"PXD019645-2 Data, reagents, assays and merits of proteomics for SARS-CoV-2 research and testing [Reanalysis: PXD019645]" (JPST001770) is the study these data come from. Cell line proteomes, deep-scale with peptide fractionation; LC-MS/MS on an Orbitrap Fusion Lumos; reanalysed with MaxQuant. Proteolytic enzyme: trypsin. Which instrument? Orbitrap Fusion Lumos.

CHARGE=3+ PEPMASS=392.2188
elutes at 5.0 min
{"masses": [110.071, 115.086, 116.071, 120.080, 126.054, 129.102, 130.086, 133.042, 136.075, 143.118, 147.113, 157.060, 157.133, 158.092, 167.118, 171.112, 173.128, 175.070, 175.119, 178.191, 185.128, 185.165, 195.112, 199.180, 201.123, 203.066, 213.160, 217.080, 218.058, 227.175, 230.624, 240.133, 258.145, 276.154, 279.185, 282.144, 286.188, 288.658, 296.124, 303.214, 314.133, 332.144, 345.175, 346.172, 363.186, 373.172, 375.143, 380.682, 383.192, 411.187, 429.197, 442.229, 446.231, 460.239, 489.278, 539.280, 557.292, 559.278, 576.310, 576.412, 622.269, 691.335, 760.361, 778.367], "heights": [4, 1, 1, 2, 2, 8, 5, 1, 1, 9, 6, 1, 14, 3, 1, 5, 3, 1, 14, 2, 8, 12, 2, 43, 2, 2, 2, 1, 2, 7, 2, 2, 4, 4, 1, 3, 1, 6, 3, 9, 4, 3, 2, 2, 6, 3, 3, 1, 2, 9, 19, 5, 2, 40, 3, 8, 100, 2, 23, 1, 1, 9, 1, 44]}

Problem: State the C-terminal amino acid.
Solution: R, that is, arginine.

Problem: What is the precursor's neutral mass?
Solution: (m/z − 1.00728) × 3 = 1173.635 Da.

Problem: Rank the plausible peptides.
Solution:
  LAVISDSGEKR	very strong, 99%

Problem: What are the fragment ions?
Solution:
- 157.13: a2
- 158.09: y1-NH3
- 167.12: b2-H2O
- 175.12: y1
- 185.13: b2
- 286.19: y2-NH3
- 288.66: y5++
- 303.21: y2
- 346.17: y6++
- 380.68: y7-H2O++
- 446.23: y8++
- 489.28: y4
- 559.28: y5-NH3
- 576.31: y5
- 691.34: y6
- 760.36: y7-H2O
- 778.37: y7